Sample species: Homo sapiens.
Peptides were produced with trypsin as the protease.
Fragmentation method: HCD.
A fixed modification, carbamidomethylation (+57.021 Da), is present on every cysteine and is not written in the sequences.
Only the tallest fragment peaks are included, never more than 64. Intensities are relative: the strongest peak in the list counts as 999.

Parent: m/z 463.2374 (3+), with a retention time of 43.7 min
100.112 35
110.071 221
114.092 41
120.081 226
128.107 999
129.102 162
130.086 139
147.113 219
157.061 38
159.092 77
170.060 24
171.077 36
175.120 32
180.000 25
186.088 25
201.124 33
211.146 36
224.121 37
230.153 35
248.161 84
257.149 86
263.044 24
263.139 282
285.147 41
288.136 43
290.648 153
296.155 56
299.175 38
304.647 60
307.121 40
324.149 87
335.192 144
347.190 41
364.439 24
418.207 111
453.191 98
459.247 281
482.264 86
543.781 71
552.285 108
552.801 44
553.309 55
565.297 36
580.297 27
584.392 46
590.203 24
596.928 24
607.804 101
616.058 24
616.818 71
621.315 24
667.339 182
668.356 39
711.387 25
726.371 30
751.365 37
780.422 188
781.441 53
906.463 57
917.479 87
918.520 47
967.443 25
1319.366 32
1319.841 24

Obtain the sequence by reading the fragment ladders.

The neutral mass of the precursor (m/z 463.2374, 3+) is 1386.690 Da.

Stepping through the y ions from the C-terminus, beginning from water plus a proton (19.018):
y1 147.113: +128.095 = K
y2 248.161: +101.048 = T
y3 335.192: +87.031 = S
y4 482.264: +147.072 = F
y5 553.309: +71.045 = A
y6 667.339: +114.030 = N
y7 780.422: +113.083 = L/I
y8 917.479: +137.057 = H
Taking the last y ion from MH+ leaves 470.22 = a gap of unknown composition

b-ion ladder, read starting at the N-terminus, from a single proton (1.007):
b2 285.147: +284.140 = possibly F + H, or Q + R (order not shown)
b ion 906.463: +621.316 = a gap of unknown composition

Given the precursor mass, the b ion at 285.147 and the y ion at 917.479 break bonds that are 186.08 apart: W

From these steps alone: <284.140>WHLNAFSTK. Each L may be isoleucine.

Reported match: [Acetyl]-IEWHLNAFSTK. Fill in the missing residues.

[Acetyl]-IE weighs 284.137, for the gap of 284.140.
Total: 1386.693 Da calculated, 1386.690 Da from the precursor.

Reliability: confident
Ions assigned:
| m/z | ion |
|---|---|
| 110.071 | imm(H) |
| 120.081 | imm(F) |
| 128.107 | a1 |
| 129.102 | y1-H2O |
| 130.086 | y1-NH3 |
| 147.113 | y1 |
| 159.092 | y3-H2O++ |
| 186.088 | internal-NA |
| 230.153 | y2-H2O |
| 248.161 | y2 |
| 257.149 | a2 |
| 285.147 | b2 |
| 304.647 | b4++ |
| 324.149 | internal-WH |
| 335.192 | y3 |
| 418.207 | b6++ |
| 453.191 | internal-EWH |
| 459.247 | y8++ |
| 482.264 | y4 |
| 543.781 | y9-NH3++ |
| 552.285 | y9++ |
| 553.309 | y5 |
| 607.804 | y10-H2O++ |
| 616.818 | y10++ |
| 667.339 | y6 |
| 780.422 | y7 |
| 906.463 | b7 |
| 917.479 | y8 |